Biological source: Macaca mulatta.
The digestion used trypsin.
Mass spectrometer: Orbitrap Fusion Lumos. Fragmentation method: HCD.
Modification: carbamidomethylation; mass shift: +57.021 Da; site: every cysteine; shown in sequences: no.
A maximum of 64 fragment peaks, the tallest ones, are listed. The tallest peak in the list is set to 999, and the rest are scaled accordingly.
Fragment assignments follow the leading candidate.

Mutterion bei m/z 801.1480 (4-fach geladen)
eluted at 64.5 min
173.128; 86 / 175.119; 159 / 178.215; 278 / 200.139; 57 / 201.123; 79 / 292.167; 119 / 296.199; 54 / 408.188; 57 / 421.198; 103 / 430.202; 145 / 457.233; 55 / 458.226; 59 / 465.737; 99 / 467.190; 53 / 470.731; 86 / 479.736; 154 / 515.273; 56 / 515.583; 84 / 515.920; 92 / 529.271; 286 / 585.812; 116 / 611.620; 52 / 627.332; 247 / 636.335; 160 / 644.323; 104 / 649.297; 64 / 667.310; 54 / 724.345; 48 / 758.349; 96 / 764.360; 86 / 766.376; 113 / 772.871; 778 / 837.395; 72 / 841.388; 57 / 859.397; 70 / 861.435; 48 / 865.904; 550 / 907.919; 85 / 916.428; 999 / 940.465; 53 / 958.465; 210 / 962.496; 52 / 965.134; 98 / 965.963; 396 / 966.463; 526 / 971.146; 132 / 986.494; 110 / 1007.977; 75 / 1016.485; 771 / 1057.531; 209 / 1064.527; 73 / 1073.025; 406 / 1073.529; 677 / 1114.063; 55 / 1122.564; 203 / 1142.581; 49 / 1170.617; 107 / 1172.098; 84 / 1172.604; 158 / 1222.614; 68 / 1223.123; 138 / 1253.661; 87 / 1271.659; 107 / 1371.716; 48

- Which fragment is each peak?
  173.128 [internal-TV-CO], 175.119 [y1], 200.139 [internal-KA], 201.123 [internal-TV], 292.167 [b2], 421.198 [b7-H2O++], 430.202 [b7++], 457.233 [internal-YHR], 458.226 [internal-KAEE], 467.190 [internal-AEEH], 470.731 [b8-H2O++], 479.736 [b8++], 515.583 [y11+++], 515.920 [y11+++ isotope], 529.271 [b9++], 585.812 [b10++], 627.332 [b11-H2O++], 636.335 [b11++], 644.323 [y9++], 724.345 [y10++], 758.349 [b6], 764.360 [y11-NH3++], 772.871 [y11++], 837.395 [y12++], 841.388 [b7-H2O], 859.397 [b7], 865.904 [y13++], 907.919 [y14-NH3++], 916.428 [y14++], 958.465 [b8], 965.963 [y15++], 966.463 [y15++ isotope], 986.494 [y7-NH3], 1007.977 [y16-NH3++], 1016.485 [y16++], 1057.531 [b9], 1073.025 [y17++], 1073.529 [y17++ isotope], 1122.564 [y18++], 1170.617 [b10], 1172.098 [y19++], 1172.604 [y19++ isotope], 1222.614 [y20++], 1223.123 [y20++ isotope], 1253.661 [b11-H2O], 1271.659 [b11]

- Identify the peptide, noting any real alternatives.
  YKAEEHTVVLTVTGEPCHFPFQYHRR
Assignment confidence: high